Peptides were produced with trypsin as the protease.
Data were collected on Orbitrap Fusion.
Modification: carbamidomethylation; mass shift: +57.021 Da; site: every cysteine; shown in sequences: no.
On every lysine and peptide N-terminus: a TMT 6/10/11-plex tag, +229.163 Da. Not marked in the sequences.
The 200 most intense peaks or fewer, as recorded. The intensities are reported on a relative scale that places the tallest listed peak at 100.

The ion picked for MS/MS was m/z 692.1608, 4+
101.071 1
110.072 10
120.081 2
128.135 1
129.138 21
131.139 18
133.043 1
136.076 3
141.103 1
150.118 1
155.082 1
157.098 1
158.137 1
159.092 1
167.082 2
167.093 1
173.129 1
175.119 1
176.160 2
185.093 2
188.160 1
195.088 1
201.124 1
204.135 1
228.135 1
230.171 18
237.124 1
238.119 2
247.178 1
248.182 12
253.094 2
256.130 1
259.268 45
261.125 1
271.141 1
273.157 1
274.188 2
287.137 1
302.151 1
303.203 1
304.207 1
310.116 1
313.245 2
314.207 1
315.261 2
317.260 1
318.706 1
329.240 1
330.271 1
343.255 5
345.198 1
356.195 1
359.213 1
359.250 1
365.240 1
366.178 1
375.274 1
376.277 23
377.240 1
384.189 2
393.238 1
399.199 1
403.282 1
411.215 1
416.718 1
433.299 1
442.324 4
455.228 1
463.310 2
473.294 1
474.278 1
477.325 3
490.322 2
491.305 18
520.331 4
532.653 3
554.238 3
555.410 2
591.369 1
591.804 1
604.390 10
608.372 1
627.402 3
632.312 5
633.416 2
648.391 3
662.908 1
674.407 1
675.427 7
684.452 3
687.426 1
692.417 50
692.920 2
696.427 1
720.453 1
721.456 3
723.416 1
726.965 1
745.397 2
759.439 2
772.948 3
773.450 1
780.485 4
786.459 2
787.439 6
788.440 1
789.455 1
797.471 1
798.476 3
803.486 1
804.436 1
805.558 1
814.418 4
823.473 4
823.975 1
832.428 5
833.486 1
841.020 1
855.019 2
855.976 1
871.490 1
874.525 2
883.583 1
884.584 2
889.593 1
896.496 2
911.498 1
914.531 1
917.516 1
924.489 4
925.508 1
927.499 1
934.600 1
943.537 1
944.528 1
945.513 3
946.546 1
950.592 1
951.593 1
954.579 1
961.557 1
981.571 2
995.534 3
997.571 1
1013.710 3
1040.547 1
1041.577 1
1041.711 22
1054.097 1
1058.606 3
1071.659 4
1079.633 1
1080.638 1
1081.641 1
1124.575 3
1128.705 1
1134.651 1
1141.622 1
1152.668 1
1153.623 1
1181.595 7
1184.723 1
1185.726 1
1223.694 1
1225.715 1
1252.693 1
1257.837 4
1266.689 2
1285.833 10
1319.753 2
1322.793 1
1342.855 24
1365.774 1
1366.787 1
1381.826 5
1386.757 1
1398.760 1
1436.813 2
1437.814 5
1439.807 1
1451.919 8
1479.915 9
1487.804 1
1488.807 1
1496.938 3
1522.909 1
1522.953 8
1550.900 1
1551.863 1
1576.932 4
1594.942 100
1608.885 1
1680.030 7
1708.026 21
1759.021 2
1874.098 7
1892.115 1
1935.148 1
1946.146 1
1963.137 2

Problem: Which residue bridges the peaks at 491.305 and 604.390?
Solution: Difference 113.085, in line with leucine or isoleucine (L/I) (residue mass 113.084).

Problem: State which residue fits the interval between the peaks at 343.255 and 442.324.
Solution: The gap comes to 99.069. The residue that fits is valine (V), residue mass 99.068.

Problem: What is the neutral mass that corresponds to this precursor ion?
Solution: Applying (m/z − 1.00728) × 4 yields 2764.614 Da.

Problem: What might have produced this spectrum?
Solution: LVIEKPFGHDLPSAQALN[+0.9840]K (confidence 99%)

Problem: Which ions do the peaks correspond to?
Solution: 376.277 is y1, 491.305 is y2, 604.390 is y3, 675.427 is y4, 803.486 is y5, 874.525 is y6, 961.557 is y7, 1058.606 is y8, 343.255 is b1, 442.324 is b2, 555.410 is b3, 684.452 is b4, 1041.711 is b5, 1285.833 is b7, 1342.855 is b8, 1479.915 is b9, 1594.942 is b10, 1708.026 is b11, 1892.115 is b13, 1963.137 is b14, 359.250 is y1-17, 473.294 is y2-18, 474.278 is y2-17, 786.459 is y5-17, 943.537 is y7-18, 944.528 is y7-17, 1576.932 is b10-18, 789.455 is b10-17^2, 1874.098 is b13-18, 315.261 is a1, 1013.710 is a5, 1257.837 is a7, 1451.919 is a9, 1680.030 is a11, 1935.148 is a14, 157.098 is internal PS-28, 167.082 is internal PS-18, 167.093 is internal GH-28, 185.093 is internal PS, 195.088 is internal GH, 238.119 is internal PSA-18, 253.094 is internal HD, 256.130 is internal PSA, 271.141 is internal AQA, 287.137 is internal SAQ, 302.151 is internal PFG, 310.116 is internal GHD, 366.178 is internal HDL, 384.189 is internal PSAQ, 455.228 is internal PSAQA, 554.238 is internal PFGHD, 101.071 is Q immonium, 110.072 is H immonium, 120.081 is F immonium, 230.171 is cleaved tag, 128.135 is tag reporter, 129.138 is tag reporter, 131.139 is tag reporter

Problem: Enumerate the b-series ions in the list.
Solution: b1, b2, b3, b4, b5, b7, b8, b9, b10, b11, b13 and b14.

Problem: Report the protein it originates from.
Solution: Glucose-6-phosphate 1-dehydrogenase (zwf, P54547), residues 145 to 163.